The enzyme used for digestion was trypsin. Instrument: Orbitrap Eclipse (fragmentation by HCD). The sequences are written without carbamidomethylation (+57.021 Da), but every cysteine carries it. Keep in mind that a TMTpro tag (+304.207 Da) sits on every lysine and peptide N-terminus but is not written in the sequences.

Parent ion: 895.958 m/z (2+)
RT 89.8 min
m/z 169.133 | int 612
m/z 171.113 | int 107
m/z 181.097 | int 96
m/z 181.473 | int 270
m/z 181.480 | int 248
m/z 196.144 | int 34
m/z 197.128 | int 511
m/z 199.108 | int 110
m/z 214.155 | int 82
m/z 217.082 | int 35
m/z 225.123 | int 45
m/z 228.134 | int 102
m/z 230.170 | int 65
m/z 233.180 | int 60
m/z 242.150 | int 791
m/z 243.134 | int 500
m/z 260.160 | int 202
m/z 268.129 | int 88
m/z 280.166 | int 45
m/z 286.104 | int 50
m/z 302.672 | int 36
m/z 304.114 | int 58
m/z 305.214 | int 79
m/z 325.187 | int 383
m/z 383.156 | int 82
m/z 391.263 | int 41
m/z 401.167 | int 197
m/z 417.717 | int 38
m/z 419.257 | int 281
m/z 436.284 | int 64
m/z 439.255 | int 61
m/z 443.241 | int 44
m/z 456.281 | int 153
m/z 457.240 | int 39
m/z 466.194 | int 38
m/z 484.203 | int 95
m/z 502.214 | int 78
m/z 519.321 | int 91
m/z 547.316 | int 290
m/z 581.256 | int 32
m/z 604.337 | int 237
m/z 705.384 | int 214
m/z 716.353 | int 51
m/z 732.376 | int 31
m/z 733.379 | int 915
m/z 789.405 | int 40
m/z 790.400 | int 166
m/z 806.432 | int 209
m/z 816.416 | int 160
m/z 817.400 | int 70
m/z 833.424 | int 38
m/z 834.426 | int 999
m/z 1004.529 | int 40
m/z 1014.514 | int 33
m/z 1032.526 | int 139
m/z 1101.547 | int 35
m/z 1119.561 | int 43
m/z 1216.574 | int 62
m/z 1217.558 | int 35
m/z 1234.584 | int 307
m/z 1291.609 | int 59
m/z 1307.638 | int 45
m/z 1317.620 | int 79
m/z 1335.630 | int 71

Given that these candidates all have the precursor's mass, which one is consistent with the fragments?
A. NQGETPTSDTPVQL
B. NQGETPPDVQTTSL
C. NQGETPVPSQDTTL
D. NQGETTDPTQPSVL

Which one? A, NQGETPTSDTPVQL. Matches among the b and y ions: 11 for A, 5 for B, 5 for C and 5 for D.

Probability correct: 99%
Identified fragments: 169.133 int(PV-CO) | 171.113 int(TP-CO) | 181.097 int(TP-H2O) | 197.128 int(PV) | 199.108 int(TP) | 217.082 int(DT) | 228.134 int(VQ) | 242.150 y2-H2O | 243.134 y2-NH3 | 260.160 y2 | 286.104 int(TSD-H2O) | 304.114 int(TSD) | 305.214 whole tag | 325.187 int(PVQ) | 391.263 a1 | 401.167 int(PTSD) | 419.257 b1 | 439.255 y4-NH3 | 456.281 y4 | 502.214 int(PTSDT) | 519.321 a2 | 547.316 b2 | 604.337 b3 | 705.384 a4 | 716.353 b4-NH3 | 733.379 b4 | 806.432 a5 | 816.416 b5-H2O | 817.400 b5-NH3 | 834.426 b5 | 1004.529 a7 | 1014.514 b7-H2O | 1032.526 b7 | 1101.547 b8-H2O | 1119.561 b8 | 1216.574 b9-H2O | 1217.558 b9-NH3 | 1234.584 b9 | 1307.638 a10 | 1317.620 b10-H2O | 1335.630 b10